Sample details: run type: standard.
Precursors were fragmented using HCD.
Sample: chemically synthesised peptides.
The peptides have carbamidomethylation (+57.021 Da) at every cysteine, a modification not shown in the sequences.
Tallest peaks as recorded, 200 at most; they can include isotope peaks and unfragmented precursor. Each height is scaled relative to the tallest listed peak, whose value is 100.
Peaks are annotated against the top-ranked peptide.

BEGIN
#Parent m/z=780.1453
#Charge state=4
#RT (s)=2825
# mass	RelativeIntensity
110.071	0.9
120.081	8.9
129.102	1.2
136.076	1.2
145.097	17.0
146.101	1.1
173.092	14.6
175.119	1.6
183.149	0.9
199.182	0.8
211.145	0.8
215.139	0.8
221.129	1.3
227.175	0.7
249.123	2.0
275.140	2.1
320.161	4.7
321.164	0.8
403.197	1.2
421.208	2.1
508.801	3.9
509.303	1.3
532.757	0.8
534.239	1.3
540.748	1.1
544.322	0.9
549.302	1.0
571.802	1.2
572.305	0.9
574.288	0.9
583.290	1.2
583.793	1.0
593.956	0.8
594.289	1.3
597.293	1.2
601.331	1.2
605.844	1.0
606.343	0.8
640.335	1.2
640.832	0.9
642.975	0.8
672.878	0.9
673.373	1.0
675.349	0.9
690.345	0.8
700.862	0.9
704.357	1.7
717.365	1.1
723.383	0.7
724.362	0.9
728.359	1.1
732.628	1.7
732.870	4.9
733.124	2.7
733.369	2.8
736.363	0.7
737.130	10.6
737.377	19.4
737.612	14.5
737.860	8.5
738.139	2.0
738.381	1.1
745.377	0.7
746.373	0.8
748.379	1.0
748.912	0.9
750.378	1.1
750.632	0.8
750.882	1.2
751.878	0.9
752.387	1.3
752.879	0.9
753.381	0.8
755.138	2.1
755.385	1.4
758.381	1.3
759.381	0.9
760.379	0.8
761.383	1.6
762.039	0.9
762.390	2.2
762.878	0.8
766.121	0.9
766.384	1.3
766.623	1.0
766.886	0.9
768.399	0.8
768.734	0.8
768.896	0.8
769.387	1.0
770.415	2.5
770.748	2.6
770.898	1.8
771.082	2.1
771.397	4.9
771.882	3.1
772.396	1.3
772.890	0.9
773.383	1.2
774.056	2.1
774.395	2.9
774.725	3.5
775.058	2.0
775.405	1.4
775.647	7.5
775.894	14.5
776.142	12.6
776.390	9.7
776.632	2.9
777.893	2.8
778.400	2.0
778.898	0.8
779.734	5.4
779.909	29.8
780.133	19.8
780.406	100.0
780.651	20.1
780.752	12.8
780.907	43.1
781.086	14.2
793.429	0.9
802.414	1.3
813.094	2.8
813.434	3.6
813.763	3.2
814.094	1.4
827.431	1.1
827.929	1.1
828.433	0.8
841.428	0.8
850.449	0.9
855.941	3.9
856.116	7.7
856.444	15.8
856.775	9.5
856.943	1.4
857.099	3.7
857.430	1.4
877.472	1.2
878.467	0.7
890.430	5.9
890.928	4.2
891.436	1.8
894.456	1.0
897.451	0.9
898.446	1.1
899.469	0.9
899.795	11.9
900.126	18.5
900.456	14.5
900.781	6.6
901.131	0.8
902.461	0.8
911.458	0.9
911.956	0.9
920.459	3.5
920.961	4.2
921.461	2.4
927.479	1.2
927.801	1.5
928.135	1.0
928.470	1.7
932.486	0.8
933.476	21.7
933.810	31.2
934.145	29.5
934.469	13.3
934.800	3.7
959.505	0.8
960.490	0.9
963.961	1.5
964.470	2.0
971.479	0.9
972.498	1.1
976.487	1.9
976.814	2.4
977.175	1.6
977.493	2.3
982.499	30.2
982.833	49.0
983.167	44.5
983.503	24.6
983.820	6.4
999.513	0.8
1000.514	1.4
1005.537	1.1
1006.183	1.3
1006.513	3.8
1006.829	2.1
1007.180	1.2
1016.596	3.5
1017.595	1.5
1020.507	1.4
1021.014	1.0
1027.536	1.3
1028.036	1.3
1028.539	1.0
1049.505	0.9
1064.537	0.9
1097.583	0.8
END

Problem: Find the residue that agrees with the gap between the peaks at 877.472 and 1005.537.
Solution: The difference is 128.065, which corresponds to glutamine (Q), residue mass 128.059.

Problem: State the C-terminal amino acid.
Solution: Arginine, symbol R.

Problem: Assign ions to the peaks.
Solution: y1 +R (175.119); y5 (601.331); y7 +YL (877.472); y8 +Q (1005.537); y9²⁺ +H (571.802); y10²⁺ +H (640.335); y12²⁺ +FQ (777.893); y13²⁺ +V (827.431); y15²⁺ +EG (920.459); y17²⁺ +TL (1027.536); y18³⁺ +R (737.377); y19³⁺ +V (770.415); y20³⁺ +Q (813.094); y21³⁺ +E (856.116); y22³⁺ +M (899.795); y23³⁺ +T (933.476); y24³⁺ +F (982.499); y24⁴⁺ (737.130); y25³⁺ +A (1006.183); b2 +TA (173.092); b3 +F (320.161); b4 +T (421.208); b9 (1064.537); b9²⁺ (532.757); b10²⁺ +T (583.290); b12²⁺ +LE (704.357); b13²⁺ +G (732.870); b15²⁺ +VF (855.941); y12-NH3²⁺ (769.387); b4-H2O (403.197); b5-H2O (534.239); b10-H2O²⁺ (574.288); b13-NH3²⁺ (724.362); b14-H2O²⁺ (773.383); b16-NH3²⁺ (911.458); a2 (145.097); parent-H2O⁴⁺ (775.647); parent-NH3⁴⁺ (775.894); int. PL-CO (183.149); int. PL (211.145); int. TL (215.139); int. FT-CO (221.129); int. FT (249.123); imm. H (110.071); imm. F (120.081); imm. Y (136.076); a2 M+1 (146.101); b3 M+1 (321.164); y9²⁺ M+1 (572.305); b10²⁺ M+1 (583.793); y10²⁺ M+1 (640.832); b13²⁺ M+1 (733.369); y19³⁺ M+1 (770.748); y19³⁺ M+2 (771.082); parent-NH3⁴⁺ M+1 (776.142); parent-NH3⁴⁺ M+2 (776.390); y12²⁺ M+1 (778.400); y12²⁺ M+2 (778.898); y20³⁺ M+1 (813.434); y20³⁺ M+2 (813.763); y20³⁺ M+3 (814.094); y13²⁺ M+1 (827.929); y13²⁺ M+2 (828.433); y21³⁺ M+1 (856.444); y21³⁺ M+2 (856.775); y7 M+1 (878.467); y22³⁺ M+1 (900.126); y22³⁺ M+2 (900.456); b16-NH3²⁺ M+1 (911.956); y15²⁺ M+1 (920.961); y15²⁺ M+2 (921.461); y23³⁺ M+1 (933.810); y23³⁺ M+2 (934.145); y24³⁺ M+1 (982.833); y24³⁺ M+2 (983.167); y24³⁺ M+3 (983.503); y25³⁺ M+1 (1006.513); y17²⁺ M+1 (1028.036); y17²⁺ M+2 (1028.539)

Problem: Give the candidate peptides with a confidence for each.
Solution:
- TAFTMEQVRTLEGVFQHHQYLSPLER - 99%